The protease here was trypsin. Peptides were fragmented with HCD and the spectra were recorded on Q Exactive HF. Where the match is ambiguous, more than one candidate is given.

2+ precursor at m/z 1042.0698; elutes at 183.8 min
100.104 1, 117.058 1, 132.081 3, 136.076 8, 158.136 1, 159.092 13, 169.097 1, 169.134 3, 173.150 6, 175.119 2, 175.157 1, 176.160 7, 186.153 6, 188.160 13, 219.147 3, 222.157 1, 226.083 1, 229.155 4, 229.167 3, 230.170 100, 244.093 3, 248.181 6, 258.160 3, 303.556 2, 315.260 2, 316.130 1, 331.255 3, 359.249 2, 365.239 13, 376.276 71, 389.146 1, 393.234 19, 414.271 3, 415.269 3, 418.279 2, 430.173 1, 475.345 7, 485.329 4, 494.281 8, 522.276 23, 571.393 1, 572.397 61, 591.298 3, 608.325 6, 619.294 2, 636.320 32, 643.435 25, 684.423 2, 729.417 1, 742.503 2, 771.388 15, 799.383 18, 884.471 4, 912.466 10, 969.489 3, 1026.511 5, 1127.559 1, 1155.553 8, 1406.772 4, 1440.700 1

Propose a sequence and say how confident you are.
  [TMT6plex]-YENYIGGEWVAPVK[TMT6plex]: near certain

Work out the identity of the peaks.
{"376.28": "y_1", "475.35": "y_2", "572.40": "y_3", "643.44": "y_4", "742.50": "y_5", "393.23": "b_1", "522.28": "b_2", "636.32": "b_3", "799.38": "b_4", "912.47": "b_5", "969.49": "b_6", "1026.51": "b_7", "1155.55": "b_8", "1440.70": "b_10", "359.25": "y_1-NH3", "619.29": "b_3-NH3", "365.24": "a_1", "494.28": "a_2", "608.33": "a_3", "771.39": "a_4", "884.47": "a_5", "1127.56": "a_8", "169.10": "int AP", "226.08": "int EN-H2O", "244.09": "int EN", "316.13": "int EW", "430.17": "int GGEW", "136.08": "imm. Y", "159.09": "imm. W", "230.17": "whole tag"}

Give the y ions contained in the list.
y1, y2, y3, y4 and y5.

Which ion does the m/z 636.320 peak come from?
m/z 636.320, ion b_3, the first 3 residues (YEN), charge 1+.

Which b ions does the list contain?
b1, b2, b3, b4, b5, b6, b7, b8 and b10.